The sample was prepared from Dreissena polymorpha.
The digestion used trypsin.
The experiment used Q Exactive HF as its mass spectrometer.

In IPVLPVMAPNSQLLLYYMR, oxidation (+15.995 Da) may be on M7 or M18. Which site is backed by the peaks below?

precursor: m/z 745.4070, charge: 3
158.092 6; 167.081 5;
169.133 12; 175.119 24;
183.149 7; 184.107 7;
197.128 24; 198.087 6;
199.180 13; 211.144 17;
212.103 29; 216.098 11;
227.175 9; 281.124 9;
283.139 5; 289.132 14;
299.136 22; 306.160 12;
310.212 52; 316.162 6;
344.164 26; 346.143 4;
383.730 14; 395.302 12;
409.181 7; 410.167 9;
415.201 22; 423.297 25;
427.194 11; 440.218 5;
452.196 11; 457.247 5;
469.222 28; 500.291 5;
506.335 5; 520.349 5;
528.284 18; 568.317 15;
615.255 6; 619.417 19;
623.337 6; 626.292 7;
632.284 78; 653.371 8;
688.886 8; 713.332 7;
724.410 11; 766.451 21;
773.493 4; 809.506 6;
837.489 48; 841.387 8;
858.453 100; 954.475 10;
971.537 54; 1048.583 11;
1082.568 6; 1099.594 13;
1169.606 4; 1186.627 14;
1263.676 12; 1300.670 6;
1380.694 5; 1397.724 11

The site is M7, that is, IPVLPVM(ox)APNSQLLLYYMR. A fit to y4 at 632.284, y6 at 858.453 and y7 at 971.537 is obtained with M7 and not with M18.

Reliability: 95%
Interpreted peaks:
158.09 → y1-NH3
169.13 → internal-PV-CO
175.12 → y1
183.15 → a2
184.11 → internal-PN-CO
197.13 → internal-PV
198.09 → internal-SQ-H2O
199.18 → internal-LL-CO
211.14 → b2
212.10 → internal-PN
216.10 → internal-SQ
227.18 → internal-LL
281.12 → internal-PNS-H2O
283.14 → internal-APN
289.13 → y2-NH3
299.14 → internal-PNS
306.16 → y2
310.21 → b3
344.16 → internal-PVM(ox)
395.30 → a4
415.20 → internal-PVM(ox)A
423.30 → b4
427.19 → internal-PNSQ
440.22 → internal-LYY
452.20 → y3-NH3
457.25 → internal-LPVM(ox)
469.22 → y3
506.34 → internal-PVLPV
520.35 → b5
615.26 → y4-NH3
619.42 → b6
626.29 → internal-PVM(ox)APN
632.28 → y4
653.37 → internal-PVLPVM(ox)
766.45 → b7
773.49 → b8-CH4SO
837.49 → b8
858.45 → y6
971.54 → y7
1048.58 → b10
1082.57 → y8-NH3
1099.59 → y8
1169.61 → y9-NH3
1186.63 → y9
1263.68 → b12
1300.67 → y10
1380.69 → y11-NH3
1397.72 → y11